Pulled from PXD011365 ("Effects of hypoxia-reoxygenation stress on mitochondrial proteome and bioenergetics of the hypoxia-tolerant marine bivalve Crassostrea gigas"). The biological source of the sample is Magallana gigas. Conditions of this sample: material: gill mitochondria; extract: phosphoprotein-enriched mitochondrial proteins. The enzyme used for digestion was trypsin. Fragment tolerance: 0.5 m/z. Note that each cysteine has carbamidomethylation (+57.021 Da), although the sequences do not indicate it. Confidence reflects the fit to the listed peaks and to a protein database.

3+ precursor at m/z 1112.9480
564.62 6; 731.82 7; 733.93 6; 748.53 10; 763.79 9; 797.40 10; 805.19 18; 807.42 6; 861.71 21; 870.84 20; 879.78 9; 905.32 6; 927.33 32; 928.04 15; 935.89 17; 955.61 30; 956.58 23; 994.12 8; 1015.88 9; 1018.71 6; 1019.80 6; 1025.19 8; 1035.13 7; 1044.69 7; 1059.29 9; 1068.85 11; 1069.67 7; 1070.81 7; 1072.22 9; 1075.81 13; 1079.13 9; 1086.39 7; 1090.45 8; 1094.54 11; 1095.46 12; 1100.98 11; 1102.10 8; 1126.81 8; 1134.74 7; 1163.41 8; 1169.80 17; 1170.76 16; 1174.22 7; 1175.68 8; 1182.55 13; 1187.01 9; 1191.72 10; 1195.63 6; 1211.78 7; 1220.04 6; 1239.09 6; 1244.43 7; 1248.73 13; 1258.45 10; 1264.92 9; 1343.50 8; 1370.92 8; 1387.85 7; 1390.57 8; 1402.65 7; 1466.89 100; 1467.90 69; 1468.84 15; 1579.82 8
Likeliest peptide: FSPHVLDWLVFAIMTLPSLTIPFLLFYR
Match confidence: good, 90%
Other possibilities: -
Modifications: none; Chemical formula: C167H246N34O36S; Mass error: +1.1 ppm; Share of listed intensity explained: 50%; Backbone bonds with an ion: 9 of 27; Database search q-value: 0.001; Observed mass: 3335.822 Da
Interpreted peaks: 733.93 -> y12++ | 763.79 -> b13++ | 879.78 -> b15++ | 927.33 -> b16-H2O++ | 935.89 -> b16++ | 955.61 -> y7 | 956.58 -> y7 isotope | 1035.13 -> y26+++ | 1068.85 -> y8 | 1069.67 -> y8 isotope | 1072.22 -> y18++ | 1075.81 -> b19-H2O++ | 1095.46 -> b9 | 1169.80 -> y9 | 1170.76 -> y9 isotope | 1191.72 -> b21++ | 1466.89 -> y12 | 1467.90 -> y12 isotope | 1579.82 -> y13